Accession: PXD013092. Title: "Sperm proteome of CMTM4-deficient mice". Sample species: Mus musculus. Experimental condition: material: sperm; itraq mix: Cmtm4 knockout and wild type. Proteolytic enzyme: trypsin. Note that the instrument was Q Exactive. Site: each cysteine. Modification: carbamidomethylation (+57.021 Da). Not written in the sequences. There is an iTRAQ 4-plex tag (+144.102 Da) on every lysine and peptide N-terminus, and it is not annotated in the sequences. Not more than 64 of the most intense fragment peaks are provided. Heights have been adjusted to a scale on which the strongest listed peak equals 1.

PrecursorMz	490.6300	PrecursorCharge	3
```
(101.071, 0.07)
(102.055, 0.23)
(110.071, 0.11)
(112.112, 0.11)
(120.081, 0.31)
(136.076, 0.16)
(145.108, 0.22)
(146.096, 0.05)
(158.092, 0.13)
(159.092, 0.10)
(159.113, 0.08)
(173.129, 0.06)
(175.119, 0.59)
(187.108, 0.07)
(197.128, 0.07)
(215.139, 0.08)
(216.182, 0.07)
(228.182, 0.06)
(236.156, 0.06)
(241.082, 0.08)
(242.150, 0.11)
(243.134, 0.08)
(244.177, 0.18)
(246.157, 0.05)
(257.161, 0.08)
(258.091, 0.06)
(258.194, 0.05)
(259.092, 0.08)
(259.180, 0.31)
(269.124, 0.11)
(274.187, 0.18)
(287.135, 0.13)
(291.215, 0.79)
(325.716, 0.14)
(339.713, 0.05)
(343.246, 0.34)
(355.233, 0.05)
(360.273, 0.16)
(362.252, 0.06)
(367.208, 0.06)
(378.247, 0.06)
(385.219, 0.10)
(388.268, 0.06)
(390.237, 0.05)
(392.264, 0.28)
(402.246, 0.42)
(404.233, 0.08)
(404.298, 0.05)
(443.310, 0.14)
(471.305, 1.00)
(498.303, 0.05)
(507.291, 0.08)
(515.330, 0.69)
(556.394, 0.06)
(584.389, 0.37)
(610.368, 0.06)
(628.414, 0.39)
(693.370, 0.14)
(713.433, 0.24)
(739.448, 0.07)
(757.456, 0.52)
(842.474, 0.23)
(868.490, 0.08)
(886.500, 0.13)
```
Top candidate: VVQLEELLQVR
Estimated confidence: secure, 99%
Not ruled out: nothing close
Elemental formula: C63[13C]3H116N17[15N]O19; Calculated monoisotopic mass: 1468.8735 Da; Error: -3.6 ppm; Cleavages seen: 10 of 10; Species: Mus musculus; Residues the ladder does not order: none
Labelled peaks: immonium Q = 101.071, immonium E = 102.055, cleaved tag = 145.108, y1-NH3 = 158.092, y1 = 175.119, int. LE-CO = 215.139, a1 = 216.182, int. EE-H2O = 241.082, int. QL = 242.150, int. LE = 243.134, b1 = 244.177, y2-NH3 = 257.161, int. EE = 259.092, y2 = 274.187, b2 = 343.246, int. LLQ = 355.233, y3-NH3 = 385.219, y3 = 402.246, a3 = 443.310, b3 = 471.305, y4-NH3 = 498.303, y4 = 515.330, a4 = 556.394, b4 = 584.389, y5 = 628.414, b5 = 713.433, y6-H2O = 739.448, y6 = 757.456, b6 = 842.474, y7-H2O = 868.490, y7 = 886.500